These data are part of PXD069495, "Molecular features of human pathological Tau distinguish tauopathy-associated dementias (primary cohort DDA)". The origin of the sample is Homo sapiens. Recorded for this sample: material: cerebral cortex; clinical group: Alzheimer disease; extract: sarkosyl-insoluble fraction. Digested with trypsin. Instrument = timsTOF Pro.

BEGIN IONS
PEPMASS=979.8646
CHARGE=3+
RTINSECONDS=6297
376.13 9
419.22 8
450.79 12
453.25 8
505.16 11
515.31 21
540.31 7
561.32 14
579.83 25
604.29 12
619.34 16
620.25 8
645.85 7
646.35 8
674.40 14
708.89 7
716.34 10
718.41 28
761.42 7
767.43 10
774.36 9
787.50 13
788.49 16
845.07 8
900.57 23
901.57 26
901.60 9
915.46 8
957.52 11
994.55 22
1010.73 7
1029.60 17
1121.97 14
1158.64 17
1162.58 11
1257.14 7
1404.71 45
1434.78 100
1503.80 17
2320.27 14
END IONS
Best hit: HPNIVLLIEEMDVPTELYLVMELVK
Probability: 0.90
Mods: none | Formula: C135H221N29O39S2 | Monoisotopic mass: 2936.5643 Da | Matched intensity: 71% | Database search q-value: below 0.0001 | Protein: Serine/threonine-protein kinase DCLK1 (DCLK1, O15075) | Protein's organism: Homo sapiens | Residues the ladder does not order: H1-V5, M11-D12, P14-L17, Y18-L19, M21-K25
Assignments: b8++ = 450.79, EEMD internal = 505.16, b9++ = 515.31, b5 = 561.32, b10++ = 579.83, PTELY internal = 604.29, y5 = 619.34, b6 = 674.40, y12-H2O++ = 708.89, y6 = 718.41, y13++ = 767.43, b7 = 787.50, b8 = 900.57, b8 isotope = 901.57, y8 = 994.55, b9 = 1029.60, b10 = 1158.64, b12 = 1404.71, y12 = 1434.78, b13 = 1503.80